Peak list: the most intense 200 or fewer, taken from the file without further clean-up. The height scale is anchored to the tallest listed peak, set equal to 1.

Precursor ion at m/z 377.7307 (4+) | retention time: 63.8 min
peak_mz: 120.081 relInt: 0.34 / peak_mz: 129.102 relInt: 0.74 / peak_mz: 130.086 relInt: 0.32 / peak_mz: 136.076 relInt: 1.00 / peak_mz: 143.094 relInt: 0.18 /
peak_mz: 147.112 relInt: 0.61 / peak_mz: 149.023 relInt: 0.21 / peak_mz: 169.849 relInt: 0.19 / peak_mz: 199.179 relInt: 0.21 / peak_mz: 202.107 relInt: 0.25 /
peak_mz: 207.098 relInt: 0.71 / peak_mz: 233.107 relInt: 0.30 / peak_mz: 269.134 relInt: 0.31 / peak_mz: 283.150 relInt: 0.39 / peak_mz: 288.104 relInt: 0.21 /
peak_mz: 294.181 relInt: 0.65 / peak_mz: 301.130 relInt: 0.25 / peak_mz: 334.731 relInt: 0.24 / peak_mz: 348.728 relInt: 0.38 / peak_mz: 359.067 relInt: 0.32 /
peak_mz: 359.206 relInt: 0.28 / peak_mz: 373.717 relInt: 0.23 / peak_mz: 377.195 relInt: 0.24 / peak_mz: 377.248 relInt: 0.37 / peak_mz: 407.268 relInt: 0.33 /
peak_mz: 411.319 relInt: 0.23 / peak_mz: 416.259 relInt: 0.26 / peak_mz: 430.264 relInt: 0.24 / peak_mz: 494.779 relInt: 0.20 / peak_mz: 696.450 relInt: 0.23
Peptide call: KNRIAIYELLFK - almost certain
Mods: none
Calculated mass: 1506.8922 Da
Error: +1.0 ppm
Intensity explained: 48%
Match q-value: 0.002
Neutral mass: 1506.894 Da
Labelled peaks:
y1 +K 147.112
y2 +F 294.181
y3 +L 407.268
b6 696.450
b6^2+ 348.728
b7^2+ +Y 430.264
b8^2+ +E 494.779
y1-H2O 129.102
y1-NH3 130.086
immonium F 120.081
immonium Y 136.076

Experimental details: The sample analysed here came from Mus musculus. The protease here was trypsin. Note that the data were acquired on Q Exactive HF-X with HCD fragmentation.